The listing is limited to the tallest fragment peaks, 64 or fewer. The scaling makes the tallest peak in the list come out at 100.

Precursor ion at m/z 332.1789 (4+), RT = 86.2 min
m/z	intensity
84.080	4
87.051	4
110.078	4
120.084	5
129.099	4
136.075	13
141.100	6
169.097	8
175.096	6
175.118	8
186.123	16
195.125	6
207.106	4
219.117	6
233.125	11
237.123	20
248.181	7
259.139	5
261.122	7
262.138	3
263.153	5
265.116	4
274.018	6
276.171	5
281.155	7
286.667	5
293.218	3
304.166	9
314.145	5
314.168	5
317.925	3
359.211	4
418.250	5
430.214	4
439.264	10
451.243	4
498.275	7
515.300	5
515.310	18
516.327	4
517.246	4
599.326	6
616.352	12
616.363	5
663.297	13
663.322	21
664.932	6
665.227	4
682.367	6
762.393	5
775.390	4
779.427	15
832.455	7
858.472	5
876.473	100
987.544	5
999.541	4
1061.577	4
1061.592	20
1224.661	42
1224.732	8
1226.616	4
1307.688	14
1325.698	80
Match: [+57.0215]-TYKPYTPSRR, more likely than not, 65%; or TYK[+57.0215]PYTPSRR, less likely, 20%
The peaks do not settle the modification site.
Protein match: Large ribosomal subunit protein uL2 (rplB, P56030) | Organism: Helicobacter pylori
Assignments (top candidate): [(876.473, "y7"), (1325.698, "parent"), (515.310, "y4"), (779.427, "y6"), (136.075, "immonium Y"), (616.352, "y5"), (175.118, "y1"), (498.275, "y4-NH3"), (599.326, "y5-NH3"), (987.544, "y8-NH3"), (858.472, "y7-H2O"), (762.393, "y6-NH3"), (418.250, "y3"), (84.080, "immonium K-NH3")]

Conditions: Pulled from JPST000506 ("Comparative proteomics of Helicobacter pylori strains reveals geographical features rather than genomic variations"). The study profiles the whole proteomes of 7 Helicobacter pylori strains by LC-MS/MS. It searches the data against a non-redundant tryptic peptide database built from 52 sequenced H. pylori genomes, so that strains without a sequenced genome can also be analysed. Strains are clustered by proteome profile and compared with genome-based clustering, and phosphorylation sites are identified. Recorded for this sample: organism: Helicobacter pylori. The protease used was trypsin.